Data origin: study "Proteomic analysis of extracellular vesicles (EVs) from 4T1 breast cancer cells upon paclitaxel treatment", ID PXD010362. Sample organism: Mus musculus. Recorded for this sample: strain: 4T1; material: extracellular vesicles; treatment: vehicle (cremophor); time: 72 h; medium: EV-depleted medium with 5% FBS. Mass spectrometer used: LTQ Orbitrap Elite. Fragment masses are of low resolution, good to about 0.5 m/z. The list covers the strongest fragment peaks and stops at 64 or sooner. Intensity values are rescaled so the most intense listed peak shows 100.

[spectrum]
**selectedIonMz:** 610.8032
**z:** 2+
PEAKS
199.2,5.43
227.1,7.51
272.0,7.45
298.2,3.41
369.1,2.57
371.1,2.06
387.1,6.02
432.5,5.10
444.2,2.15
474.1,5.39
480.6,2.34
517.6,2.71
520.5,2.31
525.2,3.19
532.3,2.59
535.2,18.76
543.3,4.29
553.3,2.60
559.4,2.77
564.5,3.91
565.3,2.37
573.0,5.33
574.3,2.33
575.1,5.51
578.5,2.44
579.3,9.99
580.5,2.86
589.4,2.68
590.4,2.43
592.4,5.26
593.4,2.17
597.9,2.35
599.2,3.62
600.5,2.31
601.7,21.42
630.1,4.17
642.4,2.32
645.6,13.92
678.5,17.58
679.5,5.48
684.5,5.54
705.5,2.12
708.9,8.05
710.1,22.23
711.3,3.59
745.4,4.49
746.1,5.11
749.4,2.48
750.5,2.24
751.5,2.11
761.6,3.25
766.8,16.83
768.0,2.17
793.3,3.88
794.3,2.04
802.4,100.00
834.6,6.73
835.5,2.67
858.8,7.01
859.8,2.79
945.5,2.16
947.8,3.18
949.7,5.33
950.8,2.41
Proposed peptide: [Ammonia-loss]-C[Carbamidomethyl]KDGVVFGVEK - 99%
PTMs: ammonia loss on the N-terminus and carbamidomethylation on C1; Calculated mass: 1219.5907 Da; Share of listed intensity explained: 23%; Protein match: Proteasome subunit alpha type-3 (Psma3, O70435); Protein positions: 42-52; Organism: Mus musculus; Precursor neutral mass: 1219.592 Da; Residues whose order the peaks leave open: C1-K2, G8-V9, E10-K11
Labelled peaks: 432.5 y4, 579.3 y5, 678.5 y6, 834.6 y8, 949.7 y9, 387.1 b3, 444.2 b4, 543.3 b5, 642.4 b6, 945.5 b9, 369.1 b3-H2O, 525.2 b5-H2O, 601.7 p-H2O(2+), 679.5 y6 iso1, 835.5 y8 iso1, 950.8 y9 iso1